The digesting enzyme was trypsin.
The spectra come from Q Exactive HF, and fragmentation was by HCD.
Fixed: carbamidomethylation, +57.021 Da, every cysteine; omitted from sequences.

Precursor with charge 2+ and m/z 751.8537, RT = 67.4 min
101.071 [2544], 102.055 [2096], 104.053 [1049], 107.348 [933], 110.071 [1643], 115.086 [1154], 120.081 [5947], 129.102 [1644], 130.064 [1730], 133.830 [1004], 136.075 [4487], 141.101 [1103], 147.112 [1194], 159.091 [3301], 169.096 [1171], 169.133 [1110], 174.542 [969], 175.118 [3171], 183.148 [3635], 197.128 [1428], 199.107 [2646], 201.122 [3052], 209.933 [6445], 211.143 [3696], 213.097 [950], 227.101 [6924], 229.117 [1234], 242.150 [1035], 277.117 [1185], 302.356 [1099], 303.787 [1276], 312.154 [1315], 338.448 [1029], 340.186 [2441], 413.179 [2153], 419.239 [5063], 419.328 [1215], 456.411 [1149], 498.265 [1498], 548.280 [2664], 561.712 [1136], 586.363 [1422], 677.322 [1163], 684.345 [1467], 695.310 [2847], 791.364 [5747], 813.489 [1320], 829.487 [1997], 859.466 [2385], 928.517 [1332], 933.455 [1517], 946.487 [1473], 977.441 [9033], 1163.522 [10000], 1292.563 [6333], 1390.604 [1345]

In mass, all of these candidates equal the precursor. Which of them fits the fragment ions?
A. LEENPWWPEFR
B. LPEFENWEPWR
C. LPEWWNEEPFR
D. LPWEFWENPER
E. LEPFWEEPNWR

C, which is LPEWWNEEPFR. For the b and y ions, the match counts are 3 for A, 6 for B, 11 for C, 5 for D and 4 for E.

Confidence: 0.99
What each peak is: 1163.522 y8 | 977.441 y7 | 227.101 int PE | 1292.563 y9 | 120.081 imm(F) | 791.364 y6 | 419.239 y3 | 211.143 b2 | 183.148 a2 | 159.091 imm(W) | 175.118 y1 | 695.310 y10^2+ | 548.280 y4 | 199.107 int PE-CO | 340.186 b3 | 413.179 int PEW | 102.055 imm(E) | 677.322 y5